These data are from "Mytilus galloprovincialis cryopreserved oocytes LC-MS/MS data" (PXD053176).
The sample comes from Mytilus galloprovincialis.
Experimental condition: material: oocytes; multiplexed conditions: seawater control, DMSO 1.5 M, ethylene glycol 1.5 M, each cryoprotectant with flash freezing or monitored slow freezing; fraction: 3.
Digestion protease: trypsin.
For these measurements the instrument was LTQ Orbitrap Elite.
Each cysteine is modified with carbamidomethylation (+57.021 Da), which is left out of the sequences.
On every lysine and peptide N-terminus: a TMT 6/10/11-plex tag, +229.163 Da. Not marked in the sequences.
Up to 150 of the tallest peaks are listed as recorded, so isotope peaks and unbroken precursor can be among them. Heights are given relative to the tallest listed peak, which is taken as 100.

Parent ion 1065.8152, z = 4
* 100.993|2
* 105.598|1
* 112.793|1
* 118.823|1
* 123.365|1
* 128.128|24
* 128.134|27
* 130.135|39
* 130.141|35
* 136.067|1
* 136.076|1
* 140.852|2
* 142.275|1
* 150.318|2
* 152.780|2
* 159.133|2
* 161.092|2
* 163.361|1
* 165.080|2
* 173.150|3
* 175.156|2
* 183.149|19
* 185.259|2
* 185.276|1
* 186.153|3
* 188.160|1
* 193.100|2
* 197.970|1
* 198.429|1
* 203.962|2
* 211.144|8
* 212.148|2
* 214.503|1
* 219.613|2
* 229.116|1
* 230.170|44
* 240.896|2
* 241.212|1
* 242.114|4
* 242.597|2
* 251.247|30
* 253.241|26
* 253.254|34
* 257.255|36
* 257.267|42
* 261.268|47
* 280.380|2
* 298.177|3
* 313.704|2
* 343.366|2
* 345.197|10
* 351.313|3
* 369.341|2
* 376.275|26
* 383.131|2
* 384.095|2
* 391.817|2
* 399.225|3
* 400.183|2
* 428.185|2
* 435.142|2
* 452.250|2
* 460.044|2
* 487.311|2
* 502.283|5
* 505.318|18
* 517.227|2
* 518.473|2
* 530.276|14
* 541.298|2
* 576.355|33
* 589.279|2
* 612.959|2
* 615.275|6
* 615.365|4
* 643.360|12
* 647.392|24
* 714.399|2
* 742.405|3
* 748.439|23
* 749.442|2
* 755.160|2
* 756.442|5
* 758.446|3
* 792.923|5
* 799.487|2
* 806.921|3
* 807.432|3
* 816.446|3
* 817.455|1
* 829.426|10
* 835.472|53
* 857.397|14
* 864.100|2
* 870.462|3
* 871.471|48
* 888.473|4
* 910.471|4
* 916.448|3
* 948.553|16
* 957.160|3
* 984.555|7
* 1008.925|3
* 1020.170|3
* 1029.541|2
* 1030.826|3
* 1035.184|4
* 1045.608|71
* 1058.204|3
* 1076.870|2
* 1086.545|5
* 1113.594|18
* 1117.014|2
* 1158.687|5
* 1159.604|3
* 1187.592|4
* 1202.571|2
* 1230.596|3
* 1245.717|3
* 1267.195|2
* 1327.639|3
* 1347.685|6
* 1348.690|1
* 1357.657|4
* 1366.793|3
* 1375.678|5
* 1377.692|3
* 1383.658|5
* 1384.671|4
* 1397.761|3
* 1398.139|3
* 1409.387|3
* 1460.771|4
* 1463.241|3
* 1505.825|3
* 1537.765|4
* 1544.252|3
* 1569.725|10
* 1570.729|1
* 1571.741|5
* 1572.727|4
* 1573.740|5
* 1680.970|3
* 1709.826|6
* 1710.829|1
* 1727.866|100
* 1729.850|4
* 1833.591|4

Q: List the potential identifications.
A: DGQLLDIEVRDEDPGSKDDSIGTTSLPISTAAEK (secure)

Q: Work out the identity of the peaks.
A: [(128.128, "reporter"), (128.134, "reporter"), (130.135, "reporter"), (130.141, "reporter"), (183.149, "internal LP-CO"), (211.144, "internal LP"), (212.148, "internal LP M+1"), (229.116, "internal LD"), (230.170, "whole tag"), (242.114, "internal PGS"), (298.177, "internal SLP"), (345.197, "b(1)"), (376.275, "y(1)"), (399.225, "internal TSLP"), (487.311, "y(2)-H2O"), (502.283, "a(3)"), (505.318, "y(2)"), (530.276, "b(3)"), (541.298, "internal PISTAA"), (576.355, "y(3)"), (615.365, "a(4)"), (643.360, "b(4)"), (647.392, "y(4)"), (714.399, "internal PGSKD"), (742.405, "b(11)++"), (748.439, "y(5)"), (749.442, "y(5) M+1"), (756.442, "b(5)"), (806.921, "b(12)++"), (829.426, "internal PGSKDD"), (835.472, "y(6)"), (871.471, "b(6)"), (948.553, "y(7)"), (984.555, "b(7)"), (1045.608, "y(8)"), (1113.594, "b(8)"), (1158.687, "y(9)"), (1245.717, "y(10)"), (1267.195, "y(21)++"), (1727.866, "b(13)")]

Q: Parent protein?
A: Extended synaptotagmin-2 (MGAL_10B067209, A0A8B6FLN2), residues 248 to 281.

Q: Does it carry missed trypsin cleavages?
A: Number missed: 2, directly after R10 and K17.

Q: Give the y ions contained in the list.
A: y1, y2, y3, y4, y5, y6, y7, y8, y9, y10 and y21.